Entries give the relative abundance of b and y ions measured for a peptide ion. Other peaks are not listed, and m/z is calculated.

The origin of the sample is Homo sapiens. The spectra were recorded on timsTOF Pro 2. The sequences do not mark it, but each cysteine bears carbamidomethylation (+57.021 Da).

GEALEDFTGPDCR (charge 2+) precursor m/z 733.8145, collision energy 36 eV
(1280.558, 90) <y11>
(1209.521, 230) <y10>
(1096.436, 210) <y9>
(967.394, 1000) <y8>
(863.378, 181) <b8>
(852.367, 565) <y7>
(762.330, 213) <b7>
(705.298, 667) <y6>
(615.262, 281) <b6>
(604.251, 721) <y5>
(547.229, 289) <y4>
(500.235, 274) <b5>
(450.177, 240) <y3>
(371.193, 289) <b4>
(335.150, 174) <y2>
(258.108, 421) <b3>
(187.071, 276) <b2>

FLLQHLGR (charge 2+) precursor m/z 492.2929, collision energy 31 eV
(836.510, 332) <y7>
(752.445, 253) <b6>
(723.426, 1000) <y6>
(610.342, 721) <y5>
(502.302, 306) <b4>
(482.283, 265) <y4>
(345.224, 429) <y3>
(261.160, 326) <b2>

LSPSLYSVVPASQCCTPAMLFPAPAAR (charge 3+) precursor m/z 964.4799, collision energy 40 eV
(1242.666, 163) <y12>
(1141.619, 171) <y11>
(1114.614, 178) <b11>
(1022.992, 329) <y19(2+)>
(973.529, 127) <y9>
(973.458, 485) <y18(2+)>
(946.524, 320) <b9>
(847.456, 461) <b8>
(842.488, 227) <y8>
(781.867, 283) <y14(2+)>
(748.388, 346) <b7>
(729.404, 478) <y7>
(701.852, 46) <y13(2+)>
(661.356, 268) <b6>
(621.837, 202) <y12(2+)>
(582.336, 1000) <y6>
(498.292, 151) <b5>
(485.283, 207) <y5>
(414.246, 212) <y4>
(385.208, 149) <b4>
(246.156, 154) <y2>

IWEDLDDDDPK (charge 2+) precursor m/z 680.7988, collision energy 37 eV
(1247.506, 558) <y10>
(1061.427, 769) <y9>
(1002.405, 96) <b8>
(932.384, 744) <y8>
(817.357, 500) <y7>
(772.351, 455) <b6>
(704.273, 1000) <y6>
(589.246, 558) <y5>
(544.240, 654) <b4>
(474.219, 327) <y4>
(359.193, 128) <y3>
(300.171, 769) <b2>

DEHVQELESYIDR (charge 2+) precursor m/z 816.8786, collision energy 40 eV
(1251.622, 304) <y10>
(1152.553, 264) <y9>
(1067.464, 140) <b9>
(1024.495, 192) <y8>
(980.432, 337) <b8>
(895.452, 468) <y7>
(851.389, 219) <b7>
(782.368, 161) <y6>
(738.305, 201) <b6>
(653.325, 344) <y5>
(609.263, 283) <b5>
(566.293, 833) <y4>
(481.204, 468) <b4>
(382.136, 1000) <b3>
(245.077, 480) <b2>

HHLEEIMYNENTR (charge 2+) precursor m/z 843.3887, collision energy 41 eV
(1411.652, 459) <y11>
(1298.568, 370) <y10>
(1169.526, 616) <y9>
(1053.482, 582) <b8>
(1040.483, 486) <y8>
(927.399, 466) <y7>
(796.358, 726) <y6>
(759.378, 760) <b6>
(646.294, 774) <b5>
(633.295, 671) <y5>
(517.252, 1000) <b4>
(275.125, 603) <b2>

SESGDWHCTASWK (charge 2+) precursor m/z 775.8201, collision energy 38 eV
(1404.527, 106) <b12>
(1334.558, 83) <y11>
(1247.526, 106) <y10>
(1218.448, 353) <b11>
(1190.505, 362) <y9>
(1131.416, 395) <b10>
(1075.478, 459) <y8>
(1060.379, 202) <b9>
(959.331, 257) <b8>
(889.398, 720) <y7>
(799.301, 349) <b7>
(752.340, 775) <y6>
(662.242, 532) <b6>
(592.309, 624) <y5>
(491.261, 183) <y4>
(476.162, 449) <b5>
(420.224, 1000) <y3>
(333.192, 504) <y2>
(304.114, 316) <b3>

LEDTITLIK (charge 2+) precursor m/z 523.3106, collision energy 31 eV
(932.530, 574) <y8>
(899.508, 257) <b8>
(803.487, 623) <y7>
(786.424, 290) <b7>
(688.460, 443) <y6>
(673.340, 257) <b6>
(587.413, 317) <y5>
(474.329, 1000) <y4>
(459.209, 606) <b4>
(373.281, 721) <y3>

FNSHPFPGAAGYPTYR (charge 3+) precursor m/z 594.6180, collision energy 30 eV
(1083.501, 738) <b11>
(1052.516, 396) <y10>
(1026.479, 497) <b10>
(955.463, 832) <y9>
(955.442, 758) <b9>
(898.442, 335) <y8>
(884.405, 618) <b8>
(756.367, 315) <y6>
(730.331, 322) <b6>
(699.346, 859) <y5>
(600.296, 67) <y11(2+)>
(542.254, 1000) <b11(2+)>
(536.283, 832) <y4>
(478.225, 745) <b9(2+)>
(439.230, 530) <y3>
(414.195, 826) <b7(2+)>

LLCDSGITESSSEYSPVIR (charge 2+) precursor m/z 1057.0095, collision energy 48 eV
(1124.558, 452) <y10>
(1037.526, 548) <y9>
(950.494, 659) <y8>
(860.418, 587) <b8>
(734.420, 381) <y6>
(646.286, 1000) <b6>
(571.356, 222) <y5>
(387.206, 262) <b3>

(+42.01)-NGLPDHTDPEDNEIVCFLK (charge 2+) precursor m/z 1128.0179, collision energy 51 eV
(1137.561, 358) <y9>
(1118.475, 280) <b10>
(1022.534, 237) <y8>
(989.432, 171) <b9>
(779.448, 1000) <y6>
(666.364, 420) <y5>
(567.296, 393) <y4>
(407.265, 222) <y3>